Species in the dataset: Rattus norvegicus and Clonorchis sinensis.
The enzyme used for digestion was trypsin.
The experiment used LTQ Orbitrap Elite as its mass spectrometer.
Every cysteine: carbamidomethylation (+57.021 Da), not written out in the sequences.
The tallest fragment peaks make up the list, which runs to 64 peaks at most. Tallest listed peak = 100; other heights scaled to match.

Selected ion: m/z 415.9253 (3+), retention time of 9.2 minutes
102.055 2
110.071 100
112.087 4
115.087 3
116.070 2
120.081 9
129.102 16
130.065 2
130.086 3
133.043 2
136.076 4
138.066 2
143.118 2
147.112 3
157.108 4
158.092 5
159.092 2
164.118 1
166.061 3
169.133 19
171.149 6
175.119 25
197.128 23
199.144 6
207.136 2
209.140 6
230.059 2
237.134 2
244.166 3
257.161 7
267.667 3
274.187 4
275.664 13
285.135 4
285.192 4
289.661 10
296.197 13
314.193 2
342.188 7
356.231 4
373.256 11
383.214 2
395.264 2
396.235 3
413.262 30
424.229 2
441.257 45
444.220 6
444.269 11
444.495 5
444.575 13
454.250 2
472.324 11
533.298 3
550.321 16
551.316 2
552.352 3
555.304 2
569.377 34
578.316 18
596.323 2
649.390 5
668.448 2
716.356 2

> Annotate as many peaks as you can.
175.119	y1 +R
274.187	y2 +V
373.256	y3 +V
472.324	y4 +V
569.377	y5 +P
285.192	y5++
668.448	y6 +V
342.188	b3 +RQG
441.257	b4 +V
578.316	b5 +H
289.661	b5++
157.108	y1-H2O
158.092	y1-NH3
257.161	y2-NH3
356.231	y3-NH3
552.352	y5-NH3
424.229	b4-NH3
314.193	a3
413.262	a4
550.321	a5
169.133	VP-CO internal
171.149	VV-CO internal
197.128	VP internal
199.144	VV internal
209.140	VH-CO internal
237.134	VH internal
296.197	VPV internal
395.264	VPVV internal
110.071	imm H
112.087	imm R-NH3

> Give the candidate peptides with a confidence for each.
RQGVHVPVVVR
Confidence: secure, 99%

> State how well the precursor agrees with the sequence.
Taking 415.9228 as the calculated m/z, the error equals +6.0 ppm.

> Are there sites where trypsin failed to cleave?
1: after R1.

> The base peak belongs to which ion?
m/z 110.071 corresponds to imm H, i.e. the immonium ion of histidine.

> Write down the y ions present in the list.
y1, y2, y3, y4, y5 and y6.